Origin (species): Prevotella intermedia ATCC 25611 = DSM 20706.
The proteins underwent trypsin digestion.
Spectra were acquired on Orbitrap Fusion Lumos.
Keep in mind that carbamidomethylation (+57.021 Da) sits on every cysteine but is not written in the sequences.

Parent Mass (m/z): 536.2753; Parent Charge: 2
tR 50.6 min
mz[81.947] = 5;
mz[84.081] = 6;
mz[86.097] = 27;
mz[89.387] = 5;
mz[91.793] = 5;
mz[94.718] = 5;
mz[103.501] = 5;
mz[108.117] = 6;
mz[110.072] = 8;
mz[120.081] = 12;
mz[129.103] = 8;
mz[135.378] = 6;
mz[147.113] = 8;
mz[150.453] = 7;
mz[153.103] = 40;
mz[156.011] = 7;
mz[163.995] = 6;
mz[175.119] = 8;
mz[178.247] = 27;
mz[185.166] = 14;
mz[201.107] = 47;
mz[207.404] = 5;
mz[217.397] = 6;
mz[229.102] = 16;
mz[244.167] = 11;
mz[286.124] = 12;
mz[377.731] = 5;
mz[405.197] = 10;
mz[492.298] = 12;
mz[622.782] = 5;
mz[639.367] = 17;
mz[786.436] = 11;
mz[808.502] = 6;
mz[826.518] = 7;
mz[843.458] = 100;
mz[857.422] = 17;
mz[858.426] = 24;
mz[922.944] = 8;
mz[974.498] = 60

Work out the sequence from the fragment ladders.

Precursor m/z 536.2753 at 2+ works out to 1070.536 Da neutral mass.

y series | from C-terminus | start H2O + H+ (19.018):
y1 175.119: +156.101 = R
y 492.298: +317.179 = an unread stretch
y 639.367: +147.069 = F
y 786.436: +147.069 = F
y 843.458: +57.022 = G
y 974.498: +131.040 = M
Final y -> MH+: 97.05 = P

Reading the b ions from the N-terminus, with a proton (1.007) as the start:
b2 229.102: +228.095 = tentatively D + L/I, or E + V, or M + P, or N + N, order unknown
b3 286.124: +57.022 = G

The steps fix PMGFF<gap 317.179>R, where a mass stands for residues that they leave open.

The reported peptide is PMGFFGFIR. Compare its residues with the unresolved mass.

317.179: GFI, 317.174 by calculation
Total: 1070.537 Da calculated, 1070.536 Da from the precursor.

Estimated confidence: 99%
Peak annotations: {"175.119": "y1 +R", "492.298": "y4 +GFI", "639.367": "y5 +F", "786.436": "y6 +F", "843.458": "y7 +G", "974.498": "y8 +M", "229.102": "b2 +PM", "286.124": "b3 +G", "201.107": "a2", "86.097": "immonium L/I", "120.081": "immonium F"}